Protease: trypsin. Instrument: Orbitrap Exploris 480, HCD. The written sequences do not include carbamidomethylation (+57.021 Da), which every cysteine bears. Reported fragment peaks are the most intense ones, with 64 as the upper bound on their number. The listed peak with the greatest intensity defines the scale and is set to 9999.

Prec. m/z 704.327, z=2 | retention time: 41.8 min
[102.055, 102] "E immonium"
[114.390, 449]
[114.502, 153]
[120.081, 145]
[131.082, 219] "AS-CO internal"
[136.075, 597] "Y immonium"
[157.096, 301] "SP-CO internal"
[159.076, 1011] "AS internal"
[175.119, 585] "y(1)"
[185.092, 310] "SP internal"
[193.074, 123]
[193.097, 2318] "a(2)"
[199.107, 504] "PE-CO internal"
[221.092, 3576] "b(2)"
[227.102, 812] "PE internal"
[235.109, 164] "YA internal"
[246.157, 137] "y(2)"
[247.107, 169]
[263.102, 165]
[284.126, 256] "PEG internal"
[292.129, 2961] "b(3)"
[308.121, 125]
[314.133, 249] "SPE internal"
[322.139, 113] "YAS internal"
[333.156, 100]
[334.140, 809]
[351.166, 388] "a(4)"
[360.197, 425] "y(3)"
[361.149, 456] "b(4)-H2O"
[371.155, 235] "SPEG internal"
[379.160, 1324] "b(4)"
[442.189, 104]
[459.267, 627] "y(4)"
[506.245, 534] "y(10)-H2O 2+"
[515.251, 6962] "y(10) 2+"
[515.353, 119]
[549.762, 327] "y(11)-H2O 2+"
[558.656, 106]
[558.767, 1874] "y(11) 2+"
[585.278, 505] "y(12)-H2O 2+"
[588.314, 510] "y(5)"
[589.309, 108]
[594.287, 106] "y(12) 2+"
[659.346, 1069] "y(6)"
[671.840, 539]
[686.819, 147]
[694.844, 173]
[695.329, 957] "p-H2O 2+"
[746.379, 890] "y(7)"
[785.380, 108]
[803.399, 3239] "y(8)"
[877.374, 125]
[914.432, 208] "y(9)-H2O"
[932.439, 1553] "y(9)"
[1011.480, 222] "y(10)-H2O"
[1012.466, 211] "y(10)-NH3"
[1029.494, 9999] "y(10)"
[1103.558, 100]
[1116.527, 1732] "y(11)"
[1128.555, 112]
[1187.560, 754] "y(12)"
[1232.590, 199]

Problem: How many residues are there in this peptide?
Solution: It has 14 residues.

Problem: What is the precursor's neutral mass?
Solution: Take the m/z, subtract 1.00728, multiply what remains by 2, and you get 1406.639 Da.

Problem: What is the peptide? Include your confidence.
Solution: GYASPEGSAEVNAR (prob. 99%)

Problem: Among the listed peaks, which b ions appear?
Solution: b2, b3 and b4.